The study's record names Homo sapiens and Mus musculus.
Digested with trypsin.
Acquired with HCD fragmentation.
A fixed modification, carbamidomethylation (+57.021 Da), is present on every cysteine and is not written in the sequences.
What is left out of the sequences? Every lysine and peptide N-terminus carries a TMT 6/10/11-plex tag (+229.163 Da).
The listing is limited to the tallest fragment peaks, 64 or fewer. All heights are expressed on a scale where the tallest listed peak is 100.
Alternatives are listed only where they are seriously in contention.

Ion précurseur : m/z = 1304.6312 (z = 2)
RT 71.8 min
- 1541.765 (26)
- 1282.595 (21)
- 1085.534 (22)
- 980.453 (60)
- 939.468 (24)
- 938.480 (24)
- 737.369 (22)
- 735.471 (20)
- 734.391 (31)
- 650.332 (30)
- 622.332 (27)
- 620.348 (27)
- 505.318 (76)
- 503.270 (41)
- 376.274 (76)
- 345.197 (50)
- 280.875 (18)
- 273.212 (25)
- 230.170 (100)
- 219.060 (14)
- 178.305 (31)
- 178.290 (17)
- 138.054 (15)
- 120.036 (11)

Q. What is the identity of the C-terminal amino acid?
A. Lysine, written K.

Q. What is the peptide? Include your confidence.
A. DTGFSQDSSLQQFGFNDEK (99%)

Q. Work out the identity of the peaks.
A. y1 +K at 376.274, y2 +E at 505.318, y3 +D at 620.348, y4 +N at 734.391, y6 +GF at 938.480, y7 +F at 1085.534, y11 at 1541.765, b1 +D at 345.197, b3 +TG at 503.270, b4 +F at 650.332, b5 +S at 737.369, b7 +QD at 980.453, tag ion at 230.170

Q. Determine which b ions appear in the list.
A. b1, b3, b4, b5 and b7.

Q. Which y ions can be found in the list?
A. y1, y2, y3, y4, y6, y7 and y11.

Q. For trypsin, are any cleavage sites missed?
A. Missed cleavages: none.